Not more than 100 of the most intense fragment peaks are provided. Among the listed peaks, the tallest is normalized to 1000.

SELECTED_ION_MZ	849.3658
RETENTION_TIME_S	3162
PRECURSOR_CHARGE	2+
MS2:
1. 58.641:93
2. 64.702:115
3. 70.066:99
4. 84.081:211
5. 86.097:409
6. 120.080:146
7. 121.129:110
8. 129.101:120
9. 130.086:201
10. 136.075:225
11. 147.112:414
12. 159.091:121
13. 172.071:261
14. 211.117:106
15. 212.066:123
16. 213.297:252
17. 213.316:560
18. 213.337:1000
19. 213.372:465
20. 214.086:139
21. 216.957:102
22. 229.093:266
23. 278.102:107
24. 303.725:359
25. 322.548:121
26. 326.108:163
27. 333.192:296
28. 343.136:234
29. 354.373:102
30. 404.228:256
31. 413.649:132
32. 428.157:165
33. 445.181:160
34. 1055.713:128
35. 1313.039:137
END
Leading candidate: NGGNFM(+15.99)IGGDDAEAWK
ID confidence: 0.90
Alternatives: none found
Mods: oxidation on M6; Explained intensity: 41%; Cleavages seen: 6 of 15; Protein's organism: Fructobacillus tropaeoli
Annotation: Imm-K-NH3 at 84.081 | Imm-L/I at 86.097 | Imm-F at 120.080 | y_1-H2O at 129.101 | y_1-NH3 at 130.086 | y_1 at 147.112 | Imm-W at 159.091 | b_2 at 172.071 | b_3-NH3 at 212.066 | b_3 at 229.093 | b_4-NH3 at 326.108 | y_2 at 333.192 | b_4 at 343.136 | y_3 at 404.228

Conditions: Sampled organism(s): Fructobacillus tropaeoli. Recorded for this sample: strain: CRL 2034; material: cell-free extract; medium: MRSf; time: 24 h growth; extract: size-exclusion chromatography selenium peak fraction, trypsin digest. Enzymatic digestion was performed using trypsin. The mass spectrometer used was Q Exactive HF, with HCD as the fragmentation method.